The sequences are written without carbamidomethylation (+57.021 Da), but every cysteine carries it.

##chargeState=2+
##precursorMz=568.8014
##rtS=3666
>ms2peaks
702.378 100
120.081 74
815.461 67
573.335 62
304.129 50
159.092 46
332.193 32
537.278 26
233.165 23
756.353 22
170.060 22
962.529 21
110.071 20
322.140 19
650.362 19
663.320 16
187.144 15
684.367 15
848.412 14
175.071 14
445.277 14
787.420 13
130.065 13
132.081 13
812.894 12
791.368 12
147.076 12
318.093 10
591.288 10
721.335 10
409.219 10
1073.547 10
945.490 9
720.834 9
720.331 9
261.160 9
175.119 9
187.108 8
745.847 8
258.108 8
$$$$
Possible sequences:
1) SSFLEGAIGQK | toss-up
2) SSFLEGALGQK | toss-up
I/L variants: identical fragment masses.
Measured neutral mass: 1135.588 Da
Labelled peaks (best match): 332.193 -> y3; 445.277 -> y4; 573.335 -> y6; 702.378 -> y7; 815.461 -> y8; 962.529 -> y9; 175.071 -> b2; 322.140 -> b3; 684.367 -> y7-H2O; 304.129 -> b3-H2O; 147.076 -> a2; 233.165 -> internal FL-CO; 258.108 -> internal EGA; 261.160 -> internal FL; 120.081 -> imm(F)
Another precursor seems to contribute: WSDDAALADHDQSAHIQSFR (4+, m/z 568.26): 175.119 -> y1; 409.219 -> y3; 537.278 -> y4; 650.362 -> y5; 787.420 -> y6; 945.490 -> y8; 1073.547 -> y9

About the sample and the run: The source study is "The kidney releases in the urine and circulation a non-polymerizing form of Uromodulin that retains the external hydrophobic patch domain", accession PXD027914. The sample: organism: Homo sapiens; method: Orbitrap Fusion Lumos, trypsin digest, EThcD. Protease for the digest: trypsin. The fragmentation method was HCD.